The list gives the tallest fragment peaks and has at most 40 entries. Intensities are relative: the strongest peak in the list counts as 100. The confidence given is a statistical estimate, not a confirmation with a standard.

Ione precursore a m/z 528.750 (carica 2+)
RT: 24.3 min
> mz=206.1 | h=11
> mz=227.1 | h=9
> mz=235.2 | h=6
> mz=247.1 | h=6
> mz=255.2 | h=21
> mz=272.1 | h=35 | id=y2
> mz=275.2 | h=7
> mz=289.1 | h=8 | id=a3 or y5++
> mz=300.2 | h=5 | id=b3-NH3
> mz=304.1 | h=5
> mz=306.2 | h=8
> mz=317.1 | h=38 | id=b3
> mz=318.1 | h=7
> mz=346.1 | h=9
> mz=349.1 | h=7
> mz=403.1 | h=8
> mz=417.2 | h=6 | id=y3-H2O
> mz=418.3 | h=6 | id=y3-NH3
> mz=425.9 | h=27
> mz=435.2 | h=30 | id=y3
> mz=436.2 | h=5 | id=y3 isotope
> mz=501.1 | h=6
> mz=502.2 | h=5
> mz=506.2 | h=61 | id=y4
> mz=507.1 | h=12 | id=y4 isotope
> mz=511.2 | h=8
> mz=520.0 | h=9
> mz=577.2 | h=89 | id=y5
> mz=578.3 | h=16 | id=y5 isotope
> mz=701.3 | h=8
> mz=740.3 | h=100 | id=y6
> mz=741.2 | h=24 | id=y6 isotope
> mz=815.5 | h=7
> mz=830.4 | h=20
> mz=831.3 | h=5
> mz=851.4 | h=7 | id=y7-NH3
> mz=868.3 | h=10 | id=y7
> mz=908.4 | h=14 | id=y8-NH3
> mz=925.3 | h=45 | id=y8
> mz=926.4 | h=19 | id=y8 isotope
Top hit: MGQYAAYPR, secure
Theoretical neutral mass: 1055.4859 Da | Share of listed intensity explained: 73%

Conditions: Source species: Bacillus subtilis subsp. subtilis NCIB 3610 = ATCC 6051 = DSM 10. Conditions of this sample: strain: NCIB 3610; material: pellicle biofilm cells; time: 32 h. Protease used: trypsin. Ions fragmented via HCD. Fragment tolerance: 0.5 m/z.